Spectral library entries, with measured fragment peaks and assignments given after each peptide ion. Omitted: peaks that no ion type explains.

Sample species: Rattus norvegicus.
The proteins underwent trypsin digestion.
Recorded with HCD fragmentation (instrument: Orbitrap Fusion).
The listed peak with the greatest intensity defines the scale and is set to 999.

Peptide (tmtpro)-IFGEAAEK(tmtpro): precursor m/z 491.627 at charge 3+
120.081	347	F immonium
143.082	83	internal AA
159.077	35	internal GE-28
173.093	182	internal EA-28
187.072	279	internal GE
201.087	92	internal EA
205.098	47	internal FG
226.164	83	y1^2
258.109	27	internal GEA
281.680	130	y2-18^2
305.215	396	whole tag
334.140	62	internal FGE
390.304	377	a1
418.299	999	b1
451.321	936	y1
537.373	51	a2
562.354	144	y2-18
565.368	401	b2
580.364	416	y2
594.396	11	a3
622.390	575	b3
651.401	176	y3
722.439	28	y4
723.438	253	a4
751.432	960	b4
794.474	29	a5
822.469	149	b5
Probability: 99%

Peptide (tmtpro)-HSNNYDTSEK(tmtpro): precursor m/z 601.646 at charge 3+
136.076	576	Y immonium
171.077	89	internal TS-18
189.087	97	internal TS
202.083	68	internal SN
221.641	458	b1^2
256.152	138	b2-18^2
265.157	271	b2^2
278.114	74	internal NY
281.680	120	y2-18^2
305.215	390	whole tag
313.173	417	b3-18^2
322.179	540	b3^2
370.195	116	b4-18^2
370.687	460	b4-17^2
379.200	742	b4^2
414.279	375	a1
442.274	999	b1
451.321	791	y1
452.218	87	b5-17^2
460.732	83	b5^2
509.733	125	b6-17^2
518.246	134	b6^2
529.307	239	b2
562.355	71	y2-18
580.364	600	y2
643.350	132	b3
667.396	486	y3
750.431	85	y4-18
757.391	126	b4
768.442	386	y4
883.470	267	y5
Probability: 99%

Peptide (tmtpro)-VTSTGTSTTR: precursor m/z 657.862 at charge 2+
158.092	269	y1-17
175.119	999	y1
258.156	115	y2-18
259.140	299	y2-17
276.167	207	y2
305.215	360	whole tag
360.188	101	y3-17
376.288	464	a1
377.215	124	y3
404.283	582	b1
447.220	87	y4-17
464.246	83	y4
505.331	208	b2
574.352	109	b3-18
592.362	183	b3
605.290	95	y6-17
622.316	181	y6
648.857	161	parent-18^2
693.411	122	b4
723.364	149	y7
750.432	225	b5
810.395	184	y8
851.479	186	b6
911.443	438	y9
938.512	94	b7
Probability: 99%

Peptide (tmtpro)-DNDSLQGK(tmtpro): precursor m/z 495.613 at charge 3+
226.164	167	y1^2
242.150	47	internal LQ
254.675	147	y2^2
305.215	498	whole tag
420.242	371	b1
451.321	994	y1
506.291	41	a2
508.343	873	y2
516.275	24	b2-18
534.286	385	b2
618.391	49	y3-18
619.375	216	y3-17
636.403	190	y3
649.313	999	b3
708.351	192	a4
718.334	481	b4-18
736.345	621	b4
821.432	70	a5
849.429	40	b5
Probability: 99%

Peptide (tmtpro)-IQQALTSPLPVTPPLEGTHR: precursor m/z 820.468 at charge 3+
175.119	263	y1
280.166	121	internal SPL-18
298.176	290	internal SPL
305.214	521	whole tag
390.304	146	a1
405.217	152	y7^2
418.298	746	b1
453.743	443	y8^2
470.247	304	y4
546.357	471	b2
599.289	108	y5
674.416	497	b3
745.453	999	b4
809.427	332	y7
858.536	310	b5
889.454	134	y8-17
906.479	920	y8
959.585	98	b6
1007.527	335	y9
1028.605	171	b7-18
1046.619	84	b7
1106.597	153	y10
1203.647	839	y11
1413.784	154	y13
Probability: 99%